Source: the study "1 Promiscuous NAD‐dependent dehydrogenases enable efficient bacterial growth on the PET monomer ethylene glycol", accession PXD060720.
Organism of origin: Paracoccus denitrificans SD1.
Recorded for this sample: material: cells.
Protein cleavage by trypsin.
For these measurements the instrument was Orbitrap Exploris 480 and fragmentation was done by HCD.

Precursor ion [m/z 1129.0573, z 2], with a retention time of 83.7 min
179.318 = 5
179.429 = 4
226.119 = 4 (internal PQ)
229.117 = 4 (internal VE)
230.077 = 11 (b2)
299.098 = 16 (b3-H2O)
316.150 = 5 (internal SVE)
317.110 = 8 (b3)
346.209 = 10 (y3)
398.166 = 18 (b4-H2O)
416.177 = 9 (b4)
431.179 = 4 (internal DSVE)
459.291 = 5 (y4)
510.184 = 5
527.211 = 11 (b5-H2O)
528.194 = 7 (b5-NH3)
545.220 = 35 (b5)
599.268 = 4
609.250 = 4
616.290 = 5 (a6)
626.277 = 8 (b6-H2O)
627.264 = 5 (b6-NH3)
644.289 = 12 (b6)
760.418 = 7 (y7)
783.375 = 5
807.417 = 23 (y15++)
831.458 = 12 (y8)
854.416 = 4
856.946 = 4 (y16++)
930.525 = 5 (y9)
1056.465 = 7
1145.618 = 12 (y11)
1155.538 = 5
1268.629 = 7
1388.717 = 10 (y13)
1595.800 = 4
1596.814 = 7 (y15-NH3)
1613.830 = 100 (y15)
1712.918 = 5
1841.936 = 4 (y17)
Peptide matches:
1) NDSVEVPQGWSQVASDVIAQK [0.99]
Modified residues: none; Calculated mass: 2256.1022 Da; Precursor error: -1.0 ppm; Bond coverage: 12 of 20; From protein: Vitamin B12-dependent ribonucleotide reductase (Pden_1384, A1B1U1); Neutral mass: 2256.100 Da; Order taken from the database: N1-D2, P7-Q8, G9-W10, S11-Q12, S15-V17, A19-K21